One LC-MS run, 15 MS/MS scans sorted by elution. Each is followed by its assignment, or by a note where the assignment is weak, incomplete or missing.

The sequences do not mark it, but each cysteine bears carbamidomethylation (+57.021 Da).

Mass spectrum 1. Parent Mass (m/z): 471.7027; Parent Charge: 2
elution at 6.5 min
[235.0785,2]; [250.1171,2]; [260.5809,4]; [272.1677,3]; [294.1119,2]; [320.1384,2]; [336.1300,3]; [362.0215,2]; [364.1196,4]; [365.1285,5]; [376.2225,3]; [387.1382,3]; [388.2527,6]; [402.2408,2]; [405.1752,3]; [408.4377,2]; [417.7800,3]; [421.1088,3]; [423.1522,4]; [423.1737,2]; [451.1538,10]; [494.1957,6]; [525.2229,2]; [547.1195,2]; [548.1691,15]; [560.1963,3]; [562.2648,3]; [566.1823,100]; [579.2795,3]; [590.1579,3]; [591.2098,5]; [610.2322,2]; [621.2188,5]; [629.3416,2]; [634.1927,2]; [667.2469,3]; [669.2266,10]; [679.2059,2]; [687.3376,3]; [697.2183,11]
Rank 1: (-17.03)-QDHSDMVK [0.40]; or something else [0.60]
Labelled peaks:
[235.0785,2] ?; [250.1171,2] ?; [260.5809,4] ?; [272.1677,3] ?; [294.1119,2] ?; [320.1384,2] ?; [336.1300,3] a3; [362.0215,2] ?; [364.1196,4] b3; [365.1285,5] ?; [376.2225,3] ?; [387.1382,3] ?; [388.2527,6] ?; [402.2408,2] ?; [405.1752,3] ?; [408.4377,2] ?; [417.7800,3] ?; [421.1088,3] ?; [423.1522,4] ?; [423.1737,2] ?; [451.1538,10] b4; [494.1957,6] ?; [525.2229,2] ?; [547.1195,2] ?; [548.1691,15] b5-18; [560.1963,3] ?; [562.2648,3] y5-17; [566.1823,100] b5; [579.2795,3] y5; [590.1579,3] ?; [591.2098,5] ?; [610.2322,2] ?; [621.2188,5] ?; [629.3416,2] ?; [634.1927,2] ?; [667.2469,3] ?; [669.2266,10] a6; [679.2059,2] b6-18; [687.3376,3] ?; [697.2183,11] b6

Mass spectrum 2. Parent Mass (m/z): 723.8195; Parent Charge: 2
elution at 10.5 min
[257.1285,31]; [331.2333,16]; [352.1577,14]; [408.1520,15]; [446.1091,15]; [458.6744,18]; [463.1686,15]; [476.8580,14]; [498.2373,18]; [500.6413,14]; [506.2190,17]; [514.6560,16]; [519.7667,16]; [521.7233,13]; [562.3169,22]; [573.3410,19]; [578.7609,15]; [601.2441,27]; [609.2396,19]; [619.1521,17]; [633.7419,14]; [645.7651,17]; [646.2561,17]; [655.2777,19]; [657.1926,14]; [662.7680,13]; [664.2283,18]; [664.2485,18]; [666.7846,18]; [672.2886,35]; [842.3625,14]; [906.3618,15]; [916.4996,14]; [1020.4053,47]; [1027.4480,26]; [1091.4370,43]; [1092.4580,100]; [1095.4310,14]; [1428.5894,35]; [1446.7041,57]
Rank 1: NAAVANSM(+15.99)NYM(+15.99)TK [0.75]; or something else [0.25]
Labelled peaks:
[257.1285,31] b3; [331.2333,16] ?; [352.1577,14] ?; [408.1520,15] ?; [446.1091,15] ?; [458.6744,18] ?; [463.1686,15] ?; [476.8580,14] ?; [498.2373,18] ?; [500.6413,14] ?; [506.2190,17] ?; [514.6560,16] ?; [519.7667,16] ?; [521.7233,13] ?; [562.3169,22] ?; [573.3410,19] ?; [578.7609,15] ?; [601.2441,27] ?; [609.2396,19] ?; [619.1521,17] ?; [633.7419,14] ?; [645.7651,17] ?; [646.2561,17] ?; [655.2777,19] y5-17; [657.1926,14] ?; [662.7680,13] ?; [664.2283,18] ?; [664.2485,18] ?; [666.7846,18] ?; [672.2886,35] ?; [842.3625,14] ?; [906.3618,15] y7; [916.4996,14] ?; [1020.4053,47] y8; [1027.4480,26] y9-64; [1091.4370,43] y9; [1092.4580,100] ?; [1095.4310,14] ?; [1428.5894,35] ?; [1446.7041,57] ?

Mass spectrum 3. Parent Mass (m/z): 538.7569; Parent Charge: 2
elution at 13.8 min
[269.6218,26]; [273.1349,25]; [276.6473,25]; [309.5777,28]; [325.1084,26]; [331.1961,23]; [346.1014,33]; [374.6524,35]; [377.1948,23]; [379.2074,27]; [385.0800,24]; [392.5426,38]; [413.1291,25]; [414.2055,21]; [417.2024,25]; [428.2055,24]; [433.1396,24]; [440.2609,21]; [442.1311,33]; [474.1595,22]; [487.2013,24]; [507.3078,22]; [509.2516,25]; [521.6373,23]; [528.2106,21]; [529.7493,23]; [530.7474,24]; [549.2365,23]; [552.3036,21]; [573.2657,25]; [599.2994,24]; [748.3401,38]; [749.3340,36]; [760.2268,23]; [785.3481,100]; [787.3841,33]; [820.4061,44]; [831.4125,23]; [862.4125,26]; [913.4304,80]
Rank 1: YKGDSFTMK [0.55]; or something else [0.45]
Labelled peaks:
[269.6218,26] ?; [273.1349,25] ?; [276.6473,25] ?; [309.5777,28] ?; [325.1084,26] ?; [331.1961,23] ?; [346.1014,33] ?; [374.6524,35] ?; [377.1948,23] ?; [379.2074,27] y3; [385.0800,24] ?; [392.5426,38] ?; [413.1291,25] ?; [414.2055,21] ?; [417.2024,25] ?; [428.2055,24] ?; [433.1396,24] ?; [440.2609,21] ?; [442.1311,33] ?; [474.1595,22] ?; [487.2013,24] ?; [507.3078,22] ?; [509.2516,25] y4-17; [521.6373,23] ?; [528.2106,21] ?; [529.7493,23] precursor-18^2; [530.7474,24] ?; [549.2365,23] ?; [552.3036,21] ?; [573.2657,25] ?; [599.2994,24] ?; [748.3401,38] ?; [749.3340,36] ?; [760.2268,23] ?; [785.3481,100] y7; [787.3841,33] ?; [820.4061,44] ?; [831.4125,23] ?; [862.4125,26] ?; [913.4304,80] y8

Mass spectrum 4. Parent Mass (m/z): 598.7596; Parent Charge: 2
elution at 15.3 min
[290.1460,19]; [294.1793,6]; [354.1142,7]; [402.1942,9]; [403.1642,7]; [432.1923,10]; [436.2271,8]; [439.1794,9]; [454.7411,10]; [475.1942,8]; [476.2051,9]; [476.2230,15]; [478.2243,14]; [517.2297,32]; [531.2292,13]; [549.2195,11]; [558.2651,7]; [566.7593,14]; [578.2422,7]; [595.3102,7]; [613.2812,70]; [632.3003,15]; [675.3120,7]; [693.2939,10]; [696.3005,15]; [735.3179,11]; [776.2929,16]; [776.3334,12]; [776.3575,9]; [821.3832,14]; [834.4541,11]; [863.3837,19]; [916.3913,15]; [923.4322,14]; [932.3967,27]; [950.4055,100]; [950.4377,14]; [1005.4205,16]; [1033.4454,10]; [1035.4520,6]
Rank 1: VM(+15.99)SSYHWDR [0.99]
Labelled peaks:
[290.1460,19] y2; [294.1793,6] ?; [354.1142,7] ?; [402.1942,9] ?; [403.1642,7] b4-18; [432.1923,10] y6^2; [436.2271,8] ?; [439.1794,9] ?; [454.7411,10] ?; [475.1942,8] int. SSYH; [476.2051,9] ?; [476.2230,15] y3; [478.2243,14] ?; [517.2297,32] y8-64^2; [531.2292,13] ?; [549.2195,11] y8^2; [558.2651,7] ?; [566.7593,14] precursor-64^2; [578.2422,7] ?; [595.3102,7] ?; [613.2812,70] y4; [632.3003,15] ?; [675.3120,7] ?; [693.2939,10] ?; [696.3005,15] ?; [735.3179,11] ?; [776.2929,16] ?; [776.3334,12] ?; [776.3575,9] y5; [821.3832,14] ?; [834.4541,11] ?; [863.3837,19] y6; [916.3913,15] ?; [923.4322,14] ?; [932.3967,27] y7-18; [950.4055,100] y7; [950.4377,14] ?; [1005.4205,16] ?; [1033.4454,10] y8-64; [1035.4520,6] ?

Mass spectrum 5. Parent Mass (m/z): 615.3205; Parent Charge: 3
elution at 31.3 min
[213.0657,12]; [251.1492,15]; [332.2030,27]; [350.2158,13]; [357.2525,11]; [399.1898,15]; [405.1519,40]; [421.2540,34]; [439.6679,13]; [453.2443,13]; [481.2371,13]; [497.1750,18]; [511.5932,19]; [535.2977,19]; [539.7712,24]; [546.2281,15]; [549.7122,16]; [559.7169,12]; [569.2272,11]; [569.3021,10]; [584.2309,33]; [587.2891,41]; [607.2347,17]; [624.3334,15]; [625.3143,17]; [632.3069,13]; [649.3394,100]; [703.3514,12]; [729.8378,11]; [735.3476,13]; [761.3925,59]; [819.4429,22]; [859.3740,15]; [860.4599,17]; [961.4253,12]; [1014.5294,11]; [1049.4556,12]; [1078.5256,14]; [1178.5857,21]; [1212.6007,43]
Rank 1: HLVANNVAMVHDDAPLK [0.85]; or something else [0.15]
Labelled peaks:
[213.0657,12] ?; [251.1492,15] b2; [332.2030,27] b3-18; [350.2158,13] b3; [357.2525,11] ?; [399.1898,15] ?; [405.1519,40] ?; [421.2540,34] b4; [439.6679,13] ?; [453.2443,13] ?; [481.2371,13] ?; [497.1750,18] ?; [511.5932,19] ?; [535.2977,19] b5; [539.7712,24] y10-18^2; [546.2281,15] ?; [549.7122,16] ?; [559.7169,12] ?; [569.2272,11] ?; [569.3021,10] ?; [584.2309,33] ?; [587.2891,41] ?; [607.2347,17] ?; [624.3334,15] ?; [625.3143,17] ?; [632.3069,13] b6-17; [649.3394,100] b6; [703.3514,12] y13-18^2; [729.8378,11] ?; [735.3476,13] b14-18^2; [761.3925,59] ?; [819.4429,22] b8; [859.3740,15] ?; [860.4599,17] ?; [961.4253,12] ?; [1014.5294,11] ?; [1049.4556,12] ?; [1078.5256,14] y10-18; [1178.5857,21] y11-17; [1212.6007,43] ?

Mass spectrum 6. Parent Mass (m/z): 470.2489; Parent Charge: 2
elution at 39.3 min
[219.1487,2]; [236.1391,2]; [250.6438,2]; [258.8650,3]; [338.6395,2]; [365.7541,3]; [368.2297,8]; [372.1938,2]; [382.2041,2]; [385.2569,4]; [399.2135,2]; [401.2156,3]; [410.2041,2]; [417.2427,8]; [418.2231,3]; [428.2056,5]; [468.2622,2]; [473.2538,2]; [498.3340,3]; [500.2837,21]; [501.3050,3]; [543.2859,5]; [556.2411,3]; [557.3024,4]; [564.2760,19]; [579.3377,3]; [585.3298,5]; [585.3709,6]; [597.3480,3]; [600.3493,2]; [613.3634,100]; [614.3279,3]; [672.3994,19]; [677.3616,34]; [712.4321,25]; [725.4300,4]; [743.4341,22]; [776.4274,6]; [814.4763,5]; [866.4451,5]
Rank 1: YVLM(+15.99)IER [0.75]; or something else [0.25]
Labelled peaks:
[219.1487,2] ?; [236.1391,2] ?; [250.6438,2] ?; [258.8650,3] ?; [338.6395,2] ?; [365.7541,3] ?; [368.2297,8] ?; [372.1938,2] ?; [382.2041,2] ?; [385.2569,4] ?; [399.2135,2] ?; [401.2156,3] ?; [410.2041,2] ?; [417.2427,8] y3; [418.2231,3] ?; [428.2056,5] ?; [468.2622,2] ?; [473.2538,2] ?; [498.3340,3] ?; [500.2837,21] y4-64; [501.3050,3] ?; [543.2859,5] ?; [556.2411,3] ?; [557.3024,4] ?; [564.2760,19] y4; [579.3377,3] ?; [585.3298,5] ?; [585.3709,6] ?; [597.3480,3] ?; [600.3493,2] ?; [613.3634,100] y5-64; [614.3279,3] ?; [672.3994,19] ?; [677.3616,34] y5; [712.4321,25] y6-64; [725.4300,4] ?; [743.4341,22] ?; [776.4274,6] y6; [814.4763,5] ?; [866.4451,5] ?

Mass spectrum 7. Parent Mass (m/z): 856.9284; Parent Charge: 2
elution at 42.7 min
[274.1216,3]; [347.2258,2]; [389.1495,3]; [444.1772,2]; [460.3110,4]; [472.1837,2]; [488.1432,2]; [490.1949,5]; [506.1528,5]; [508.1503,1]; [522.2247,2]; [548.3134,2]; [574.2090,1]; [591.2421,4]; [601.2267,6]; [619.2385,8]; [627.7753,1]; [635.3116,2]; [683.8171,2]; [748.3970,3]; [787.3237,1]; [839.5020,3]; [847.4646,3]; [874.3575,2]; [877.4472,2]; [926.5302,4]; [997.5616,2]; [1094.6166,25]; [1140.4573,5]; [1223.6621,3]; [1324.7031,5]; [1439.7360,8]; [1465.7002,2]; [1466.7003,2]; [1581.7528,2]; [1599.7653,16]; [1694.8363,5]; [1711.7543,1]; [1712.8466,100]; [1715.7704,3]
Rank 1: LSMGDFIVSMGDILSK [0.55]; or something else [0.45]
Labelled peaks:
[274.1216,3] ?; [347.2258,2] y3; [389.1495,3] ?; [444.1772,2] ?; [460.3110,4] y4; [472.1837,2] ?; [488.1432,2] ?; [490.1949,5] ?; [506.1528,5] ?; [508.1503,1] ?; [522.2247,2] ?; [548.3134,2] ?; [574.2090,1] ?; [591.2421,4] ?; [601.2267,6] ?; [619.2385,8] ?; [627.7753,1] ?; [635.3116,2] ?; [683.8171,2] ?; [748.3970,3] ?; [787.3237,1] ?; [839.5020,3] ?; [847.4646,3] ?; [874.3575,2] ?; [877.4472,2] ?; [926.5302,4] ?; [997.5616,2] ?; [1094.6166,25] ?; [1140.4573,5] ?; [1223.6621,3] ?; [1324.7031,5] y12; [1439.7360,8] ?; [1465.7002,2] ?; [1466.7003,2] ?; [1581.7528,2] y15-18; [1599.7653,16] y15; [1694.8363,5] ?; [1711.7543,1] ?; [1712.8466,100] ?; [1715.7704,3] ?

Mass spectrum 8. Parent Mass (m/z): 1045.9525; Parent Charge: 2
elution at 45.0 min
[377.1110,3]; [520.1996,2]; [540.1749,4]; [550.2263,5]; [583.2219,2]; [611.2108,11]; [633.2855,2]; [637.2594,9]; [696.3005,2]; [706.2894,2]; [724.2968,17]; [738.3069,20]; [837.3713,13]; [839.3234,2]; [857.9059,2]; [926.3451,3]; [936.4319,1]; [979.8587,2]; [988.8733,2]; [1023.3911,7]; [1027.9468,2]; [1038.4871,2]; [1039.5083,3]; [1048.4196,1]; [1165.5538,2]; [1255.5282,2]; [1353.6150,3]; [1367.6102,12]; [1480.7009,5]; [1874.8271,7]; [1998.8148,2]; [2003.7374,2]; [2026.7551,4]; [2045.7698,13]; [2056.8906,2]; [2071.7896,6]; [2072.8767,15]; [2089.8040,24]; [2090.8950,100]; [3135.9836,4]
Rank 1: TDCYALNSQTVVTSGCEGK picked at isotope +1 [0.90]
Labelled peaks:
[377.1110,3] b3; [520.1996,2] ?; [540.1749,4] b4; [550.2263,5] y5; [583.2219,2] ?; [611.2108,11] b5; [633.2855,2] ?; [637.2594,9] y6; [696.3005,2] a6; [706.2894,2] b6-18; [724.2968,17] b6; [738.3069,20] y7; [837.3713,13] y8; [839.3234,2] ?; [857.9059,2] ?; [926.3451,3] ?; [936.4319,1] ?; [979.8587,2] ?; [988.8733,2] ?; [1023.3911,7] ?; [1027.9468,2] ?; [1038.4871,2] ?; [1039.5083,3] ?; [1048.4196,1] ?; [1165.5538,2] y11; [1255.5282,2] ?; [1353.6150,3] ?; [1367.6102,12] ?; [1480.7009,5] ?; [1874.8271,7] ?; [1998.8148,2] ?; [2003.7374,2] ?; [2026.7551,4] ?; [2045.7698,13] ?; [2056.8906,2] ?; [2071.7896,6] ?; [2072.8767,15] ?; [2089.8040,24] ?; [2090.8950,100] ?; [3135.9836,4] ?

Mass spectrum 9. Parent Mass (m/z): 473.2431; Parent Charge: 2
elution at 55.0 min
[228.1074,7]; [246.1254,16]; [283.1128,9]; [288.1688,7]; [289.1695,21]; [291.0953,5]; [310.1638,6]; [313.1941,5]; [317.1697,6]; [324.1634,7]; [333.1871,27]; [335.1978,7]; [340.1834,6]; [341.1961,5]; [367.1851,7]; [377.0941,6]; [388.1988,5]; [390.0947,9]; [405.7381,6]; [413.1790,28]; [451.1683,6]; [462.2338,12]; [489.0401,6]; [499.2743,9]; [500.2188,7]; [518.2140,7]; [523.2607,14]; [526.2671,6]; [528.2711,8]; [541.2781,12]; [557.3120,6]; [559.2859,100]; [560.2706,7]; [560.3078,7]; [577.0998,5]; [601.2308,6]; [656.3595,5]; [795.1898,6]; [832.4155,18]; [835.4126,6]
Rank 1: ICLPEWK [0.65]; or something else [0.35]
Labelled peaks:
[228.1074,7] ?; [246.1254,16] a2; [283.1128,9] ?; [288.1688,7] ?; [289.1695,21] ?; [291.0953,5] ?; [310.1638,6] ?; [313.1941,5] ?; [317.1697,6] ?; [324.1634,7] ?; [333.1871,27] y2; [335.1978,7] ?; [340.1834,6] ?; [341.1961,5] ?; [367.1851,7] ?; [377.0941,6] ?; [388.1988,5] ?; [390.0947,9] ?; [405.7381,6] ?; [413.1790,28] int. PEW; [451.1683,6] ?; [462.2338,12] y3; [489.0401,6] ?; [499.2743,9] ?; [500.2188,7] int. CLPE; [518.2140,7] ?; [523.2607,14] ?; [526.2671,6] int. LPEW; [528.2711,8] ?; [541.2781,12] y4-18; [557.3120,6] ?; [559.2859,100] y4; [560.2706,7] ?; [560.3078,7] ?; [577.0998,5] ?; [601.2308,6] ?; [656.3595,5] ?; [795.1898,6] ?; [832.4155,18] y6; [835.4126,6] ?

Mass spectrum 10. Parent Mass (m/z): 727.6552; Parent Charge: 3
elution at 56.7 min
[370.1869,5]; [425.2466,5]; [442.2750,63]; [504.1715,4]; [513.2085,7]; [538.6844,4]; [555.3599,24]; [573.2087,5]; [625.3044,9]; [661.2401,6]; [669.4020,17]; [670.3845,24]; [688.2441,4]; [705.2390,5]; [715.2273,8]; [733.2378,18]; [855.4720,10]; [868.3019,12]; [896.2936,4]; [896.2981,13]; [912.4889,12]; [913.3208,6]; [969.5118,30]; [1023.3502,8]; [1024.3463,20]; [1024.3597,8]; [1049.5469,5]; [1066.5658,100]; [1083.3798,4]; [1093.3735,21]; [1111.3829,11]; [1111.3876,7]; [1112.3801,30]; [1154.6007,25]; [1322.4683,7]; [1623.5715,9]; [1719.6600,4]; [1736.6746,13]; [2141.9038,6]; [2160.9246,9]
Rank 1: TSFCSQSDDSMHILPAQEK [0.35]; or something else [0.65]
Labelled peaks:
[370.1869,5] ?; [425.2466,5] ?; [442.2750,63] ?; [504.1715,4] ?; [513.2085,7] ?; [538.6844,4] ?; [555.3599,24] ?; [573.2087,5] ?; [625.3044,9] ?; [661.2401,6] ?; [669.4020,17] ?; [670.3845,24] ?; [688.2441,4] ?; [705.2390,5] ?; [715.2273,8] ?; [733.2378,18] ?; [855.4720,10] ?; [868.3019,12] ?; [896.2936,4] ?; [896.2981,13] b8-17; [912.4889,12] ?; [913.3208,6] b8; [969.5118,30] ?; [1023.3502,8] ?; [1024.3463,20] ?; [1024.3597,8] ?; [1049.5469,5] y9-17; [1066.5658,100] y9; [1083.3798,4] ?; [1093.3735,21] ?; [1111.3829,11] ?; [1111.3876,7] ?; [1112.3801,30] ?; [1154.6007,25] ?; [1322.4683,7] ?; [1623.5715,9] ?; [1719.6600,4] ?; [1736.6746,13] ?; [2141.9038,6] ?; [2160.9246,9] ?
Probable second peptide in the scan: TSCHSCYQSPGGWNIPIGR, charge 3, m/z 726.32; its peaks: y4 = 442.2750, y5 = 555.3599, b5 = 573.2087, y6 = 669.4020, b6 = 733.2378, b8 = 1024.3597, b9 = 1111.3876

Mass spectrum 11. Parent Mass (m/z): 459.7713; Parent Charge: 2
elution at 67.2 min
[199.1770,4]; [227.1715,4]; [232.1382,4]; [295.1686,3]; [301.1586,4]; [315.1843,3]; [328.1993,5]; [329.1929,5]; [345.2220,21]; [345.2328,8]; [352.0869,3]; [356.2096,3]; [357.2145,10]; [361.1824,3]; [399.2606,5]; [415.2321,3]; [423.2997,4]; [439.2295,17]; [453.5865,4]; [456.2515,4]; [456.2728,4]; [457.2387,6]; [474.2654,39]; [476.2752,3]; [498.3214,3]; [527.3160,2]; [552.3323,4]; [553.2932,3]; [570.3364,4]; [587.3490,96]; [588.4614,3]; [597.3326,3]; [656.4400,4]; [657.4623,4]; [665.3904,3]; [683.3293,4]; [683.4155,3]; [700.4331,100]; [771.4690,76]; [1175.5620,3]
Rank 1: FALLEIGR [0.98]
Labelled peaks:
[199.1770,4] ?; [227.1715,4] ?; [232.1382,4] y2; [295.1686,3] ?; [301.1586,4] ?; [315.1843,3] ?; [328.1993,5] y3-17; [329.1929,5] ?; [345.2220,21] y3; [345.2328,8] ?; [352.0869,3] ?; [356.2096,3] ?; [357.2145,10] ?; [361.1824,3] ?; [399.2606,5] ?; [415.2321,3] ?; [423.2997,4] ?; [439.2295,17] ?; [453.5865,4] ?; [456.2515,4] y4-18; [456.2728,4] ?; [457.2387,6] y4-17; [474.2654,39] y4; [476.2752,3] ?; [498.3214,3] ?; [527.3160,2] ?; [552.3323,4] ?; [553.2932,3] ?; [570.3364,4] ?; [587.3490,96] y5; [588.4614,3] ?; [597.3326,3] ?; [656.4400,4] ?; [657.4623,4] ?; [665.3904,3] ?; [683.3293,4] ?; [683.4155,3] ?; [700.4331,100] y6; [771.4690,76] y7; [1175.5620,3] ?

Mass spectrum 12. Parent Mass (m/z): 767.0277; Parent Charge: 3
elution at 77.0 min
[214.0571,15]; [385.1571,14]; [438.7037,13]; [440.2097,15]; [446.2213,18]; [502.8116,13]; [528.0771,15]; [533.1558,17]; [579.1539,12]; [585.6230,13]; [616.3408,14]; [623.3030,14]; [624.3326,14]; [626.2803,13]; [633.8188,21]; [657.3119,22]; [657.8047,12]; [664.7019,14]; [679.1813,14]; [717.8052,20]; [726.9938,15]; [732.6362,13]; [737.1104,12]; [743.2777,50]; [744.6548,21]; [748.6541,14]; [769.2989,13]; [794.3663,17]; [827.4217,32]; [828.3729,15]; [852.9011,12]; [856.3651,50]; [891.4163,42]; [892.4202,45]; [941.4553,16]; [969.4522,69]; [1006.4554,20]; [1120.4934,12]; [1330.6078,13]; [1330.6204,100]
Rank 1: CPDCPILLPLNDPNGLESM(+15.99)K [0.90]
Labelled peaks:
[214.0571,15] ?; [385.1571,14] ?; [438.7037,13] ?; [440.2097,15] int. PLND; [446.2213,18] y8^2; [502.8116,13] ?; [528.0771,15] ?; [533.1558,17] b4; [579.1539,12] ?; [585.6230,13] ?; [616.3408,14] ?; [623.3030,14] y5; [624.3326,14] ?; [626.2803,13] ?; [633.8188,21] ?; [657.3119,22] y12-17^2; [657.8047,12] ?; [664.7019,14] ?; [679.1813,14] ?; [717.8052,20] ?; [726.9938,15] ?; [732.6362,13] ?; [737.1104,12] ?; [743.2777,50] b6; [744.6548,21] ?; [748.6541,14] ?; [769.2989,13] ?; [794.3663,17] y7; [827.4217,32] y8-64; [828.3729,15] a7; [852.9011,12] ?; [856.3651,50] b7; [891.4163,42] y8; [892.4202,45] y8 13C; [941.4553,16] a8; [969.4522,69] b8; [1006.4554,20] y9; [1120.4934,12] y10; [1330.6078,13] ?; [1330.6204,100] y12

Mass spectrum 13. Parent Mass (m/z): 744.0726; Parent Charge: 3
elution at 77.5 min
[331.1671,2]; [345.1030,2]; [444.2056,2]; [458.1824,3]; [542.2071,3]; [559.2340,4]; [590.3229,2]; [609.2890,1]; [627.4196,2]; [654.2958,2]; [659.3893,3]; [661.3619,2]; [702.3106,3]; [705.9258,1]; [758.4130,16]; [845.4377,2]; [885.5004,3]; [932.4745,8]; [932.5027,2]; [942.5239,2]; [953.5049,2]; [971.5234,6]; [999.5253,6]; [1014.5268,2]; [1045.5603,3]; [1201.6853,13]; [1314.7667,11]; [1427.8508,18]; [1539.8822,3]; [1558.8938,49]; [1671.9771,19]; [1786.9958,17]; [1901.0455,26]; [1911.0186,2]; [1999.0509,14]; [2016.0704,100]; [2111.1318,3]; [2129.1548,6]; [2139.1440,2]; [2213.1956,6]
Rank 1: LSEMLSLSATVARQDAIIPSK [0.50]; or something else [0.50]
Labelled peaks:
[331.1671,2] ?; [345.1030,2] ?; [444.2056,2] ?; [458.1824,3] ?; [542.2071,3] ?; [559.2340,4] ?; [590.3229,2] ?; [609.2890,1] ?; [627.4196,2] ?; [654.2958,2] ?; [659.3893,3] ?; [661.3619,2] ?; [702.3106,3] ?; [705.9258,1] ?; [758.4130,16] ?; [845.4377,2] ?; [885.5004,3] y17^2; [932.4745,8] b9; [932.5027,2] ?; [942.5239,2] y18-17^2; [953.5049,2] ?; [971.5234,6] ?; [999.5253,6] ?; [1014.5268,2] ?; [1045.5603,3] ?; [1201.6853,13] ?; [1314.7667,11] ?; [1427.8508,18] ?; [1539.8822,3] ?; [1558.8938,49] ?; [1671.9771,19] ?; [1786.9958,17] ?; [1901.0455,26] y18; [1911.0186,2] ?; [1999.0509,14] ?; [2016.0704,100] ?; [2111.1318,3] ?; [2129.1548,6] ?; [2139.1440,2] ?; [2213.1956,6] ?

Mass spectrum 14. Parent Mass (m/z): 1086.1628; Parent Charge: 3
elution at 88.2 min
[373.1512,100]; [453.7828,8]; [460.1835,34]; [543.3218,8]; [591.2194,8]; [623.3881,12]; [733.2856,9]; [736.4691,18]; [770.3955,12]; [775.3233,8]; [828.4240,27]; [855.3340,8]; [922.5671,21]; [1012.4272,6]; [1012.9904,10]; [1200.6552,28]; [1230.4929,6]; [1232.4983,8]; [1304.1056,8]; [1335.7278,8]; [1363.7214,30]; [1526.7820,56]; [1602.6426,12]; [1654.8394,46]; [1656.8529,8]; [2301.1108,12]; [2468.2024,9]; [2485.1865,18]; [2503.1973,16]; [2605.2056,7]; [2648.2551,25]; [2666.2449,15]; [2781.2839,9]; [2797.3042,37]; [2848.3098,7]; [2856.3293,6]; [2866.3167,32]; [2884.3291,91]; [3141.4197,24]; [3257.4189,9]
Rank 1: NLKPAVISVYDYYQPSDAFETTYMSPCP [0.99]
Labelled peaks:
[373.1512,100] y3; [453.7828,8] ?; [460.1835,34] y4; [543.3218,8] b10^2; [591.2194,8] y5; [623.3881,12] b6; [733.2856,9] ?; [736.4691,18] b7; [770.3955,12] ?; [775.3233,8] ?; [828.4240,27] ?; [855.3340,8] y7; [922.5671,21] b9; [1012.4272,6] ?; [1012.9904,10] b18^2; [1200.6552,28] b11; [1230.4929,6] ?; [1232.4983,8] y10; [1304.1056,8] ?; [1335.7278,8] a12; [1363.7214,30] b12; [1526.7820,56] b13; [1602.6426,12] y14; [1654.8394,46] b14; [1656.8529,8] ?; [2301.1108,12] b20; [2468.2024,9] ?; [2485.1865,18] b22-18; [2503.1973,16] b22; [2605.2056,7] ?; [2648.2551,25] b23-18; [2666.2449,15] b23; [2781.2839,9] ?; [2797.3042,37] b24; [2848.3098,7] ?; [2856.3293,6] a25; [2866.3167,32] b25-18; [2884.3291,91] b25; [3141.4197,24] b27; [3257.4189,9] ?

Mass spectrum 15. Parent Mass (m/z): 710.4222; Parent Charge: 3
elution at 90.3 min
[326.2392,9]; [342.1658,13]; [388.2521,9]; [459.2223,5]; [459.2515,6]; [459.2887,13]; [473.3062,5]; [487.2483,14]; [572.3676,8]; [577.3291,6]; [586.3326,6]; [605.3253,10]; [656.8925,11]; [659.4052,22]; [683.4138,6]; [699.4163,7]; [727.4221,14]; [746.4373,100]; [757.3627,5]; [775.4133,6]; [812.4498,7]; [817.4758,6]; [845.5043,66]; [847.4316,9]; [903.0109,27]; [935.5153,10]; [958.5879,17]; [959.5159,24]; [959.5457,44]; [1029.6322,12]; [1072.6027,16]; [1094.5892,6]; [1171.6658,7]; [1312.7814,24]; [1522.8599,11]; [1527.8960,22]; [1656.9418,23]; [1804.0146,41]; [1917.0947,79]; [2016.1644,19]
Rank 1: VSDLISDKLSIILKGASELK [0.60]; or something else [0.40]
Labelled peaks:
[326.2392,9] ?; [342.1658,13] ?; [388.2521,9] ?; [459.2223,5] ?; [459.2515,6] y4-17; [459.2887,13] ?; [473.3062,5] ?; [487.2483,14] ?; [572.3676,8] ?; [577.3291,6] b11-18^2; [586.3326,6] b11^2; [605.3253,10] ?; [656.8925,11] ?; [659.4052,22] ?; [683.4138,6] ?; [699.4163,7] b13^2; [727.4221,14] ?; [746.4373,100] ?; [757.3627,5] ?; [775.4133,6] ?; [812.4498,7] ?; [817.4758,6] ?; [845.5043,66] y8; [847.4316,9] ?; [903.0109,27] ?; [935.5153,10] b18^2; [958.5879,17] y9; [959.5159,24] ?; [959.5457,44] ?; [1029.6322,12] ?; [1072.6027,16] ?; [1094.5892,6] ?; [1171.6658,7] b11; [1312.7814,24] ?; [1522.8599,11] ?; [1527.8960,22] ?; [1656.9418,23] ?; [1804.0146,41] ?; [1917.0947,79] ?; [2016.1644,19] ?

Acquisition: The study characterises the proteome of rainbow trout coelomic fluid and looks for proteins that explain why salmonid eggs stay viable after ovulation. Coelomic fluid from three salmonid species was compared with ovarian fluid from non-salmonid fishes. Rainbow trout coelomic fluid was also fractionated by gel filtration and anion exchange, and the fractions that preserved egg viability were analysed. Enzyme: trypsin. Run on timsTOF Pro.